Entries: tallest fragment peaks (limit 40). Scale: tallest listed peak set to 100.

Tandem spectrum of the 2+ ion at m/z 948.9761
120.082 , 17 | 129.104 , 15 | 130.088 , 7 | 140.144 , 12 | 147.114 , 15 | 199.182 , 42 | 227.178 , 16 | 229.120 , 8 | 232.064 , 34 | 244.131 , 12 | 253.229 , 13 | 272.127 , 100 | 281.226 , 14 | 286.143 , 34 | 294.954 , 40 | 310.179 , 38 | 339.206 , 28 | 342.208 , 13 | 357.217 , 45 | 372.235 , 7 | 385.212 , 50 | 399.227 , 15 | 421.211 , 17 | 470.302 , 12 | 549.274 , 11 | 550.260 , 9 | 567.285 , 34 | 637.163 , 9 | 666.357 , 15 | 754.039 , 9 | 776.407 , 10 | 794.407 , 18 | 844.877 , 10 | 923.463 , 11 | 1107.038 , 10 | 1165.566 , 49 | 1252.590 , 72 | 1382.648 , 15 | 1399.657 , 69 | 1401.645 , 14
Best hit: ILDGVFSGNAEQVQEYK
Probability: 0.99
Mods: none | Elemental formula: C84H129N21O29 | Monoisotopic mass: 1895.9265 Da | Matched intensity: 72% | Bonds covered: 12 of 16 | Protein's organism: Homo sapiens | Precursor neutral mass: 1895.938 Da | Order not fixed by the main ion series: G8-A10, Q14-E15
Assigned peaks:
120.082	imm(F)
129.104	y1-H2O
130.088	y1-NH3
147.114	y1
199.182	a2
227.178	b2
229.120	int LD
272.127	int DGV
286.143	int LDG
310.179	y2
342.208	b3
385.212	int LDGV
399.227	b4
421.211	y3-H2O
549.274	y4-H2O
550.260	y4-NH3
567.285	y4
666.357	y5
776.407	y6-H2O
794.407	y6
923.463	y7
1165.566	y10
1252.590	y11
1382.648	y12-NH3
1399.657	y12

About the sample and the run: This sample is of Homo sapiens origin. Dissociation method: HCD.